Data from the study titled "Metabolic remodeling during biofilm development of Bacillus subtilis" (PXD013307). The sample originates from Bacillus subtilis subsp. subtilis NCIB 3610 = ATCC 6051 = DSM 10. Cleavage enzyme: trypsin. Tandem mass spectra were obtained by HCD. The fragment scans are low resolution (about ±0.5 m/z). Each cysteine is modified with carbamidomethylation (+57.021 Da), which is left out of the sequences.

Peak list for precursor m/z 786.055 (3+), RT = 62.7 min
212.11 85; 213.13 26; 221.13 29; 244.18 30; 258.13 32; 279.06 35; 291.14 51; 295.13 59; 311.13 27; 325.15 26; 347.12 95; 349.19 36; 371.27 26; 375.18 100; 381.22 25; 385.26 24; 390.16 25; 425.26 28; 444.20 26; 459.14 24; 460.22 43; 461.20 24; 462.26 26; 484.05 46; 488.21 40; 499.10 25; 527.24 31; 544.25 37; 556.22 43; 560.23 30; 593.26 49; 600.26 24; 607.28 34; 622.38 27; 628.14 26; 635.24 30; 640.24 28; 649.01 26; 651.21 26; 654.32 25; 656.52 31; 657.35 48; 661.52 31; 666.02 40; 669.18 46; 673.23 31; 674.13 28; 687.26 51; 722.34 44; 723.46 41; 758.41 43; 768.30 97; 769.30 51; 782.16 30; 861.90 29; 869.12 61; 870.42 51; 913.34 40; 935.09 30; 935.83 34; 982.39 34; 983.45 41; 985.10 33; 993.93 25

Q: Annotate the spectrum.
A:
375.18,b4
212.11,b3
291.14,y3
593.26,y6
722.34,y7
666.02,y12++
488.21,b5
913.34,b8
982.39,y9
635.24,b6
935.09,y16++
560.23,y10++
861.90,y15++
444.20,y12+++

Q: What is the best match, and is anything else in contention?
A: PGGYLFFMIPNHLFESSQSGK
Estimated confidence: confident, 99%

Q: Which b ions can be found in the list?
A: b3, b4, b5, b6 and b8.

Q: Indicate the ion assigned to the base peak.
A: That peak, m/z 375.18, is b4: the first 4 residues (PGGY), charge 1+.